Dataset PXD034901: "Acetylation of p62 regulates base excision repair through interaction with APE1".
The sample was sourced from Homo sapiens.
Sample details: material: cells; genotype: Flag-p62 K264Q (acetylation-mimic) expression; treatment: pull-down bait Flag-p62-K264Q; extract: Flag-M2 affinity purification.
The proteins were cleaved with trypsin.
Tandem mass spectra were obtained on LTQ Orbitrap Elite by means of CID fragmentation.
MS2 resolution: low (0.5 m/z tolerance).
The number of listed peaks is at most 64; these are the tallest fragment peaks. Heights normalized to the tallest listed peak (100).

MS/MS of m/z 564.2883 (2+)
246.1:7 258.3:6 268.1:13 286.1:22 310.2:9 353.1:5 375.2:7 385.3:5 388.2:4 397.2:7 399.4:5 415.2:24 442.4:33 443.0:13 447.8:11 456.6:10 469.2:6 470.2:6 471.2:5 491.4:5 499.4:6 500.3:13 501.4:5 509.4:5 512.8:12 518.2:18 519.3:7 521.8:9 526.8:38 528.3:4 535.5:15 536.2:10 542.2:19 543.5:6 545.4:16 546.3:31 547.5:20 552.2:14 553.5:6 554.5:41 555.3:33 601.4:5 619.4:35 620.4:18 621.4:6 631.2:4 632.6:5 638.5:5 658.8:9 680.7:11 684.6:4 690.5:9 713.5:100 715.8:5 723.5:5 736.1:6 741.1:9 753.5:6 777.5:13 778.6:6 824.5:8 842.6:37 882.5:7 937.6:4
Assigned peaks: 246.1 = y2 +AR, 375.2 = y3 +E, 713.5 = y6 +PQL, 842.6 = y7 +E, 521.8 = y9++ +TV, 286.1 = b3 +[Formyl]-GTV, 415.2 = b4 +E, 753.5 = b7 +PQL, 882.5 = b8 +E, 824.5 = y7-H2O, 268.1 = b3-H2O, 397.2 = b4-H2O, 258.3 = a3
Rank 1: [Formyl]-GTVEPQLEAR
Confidence: possible
Close rivals: GT[Formyl]VEPQLEAR [unlikely]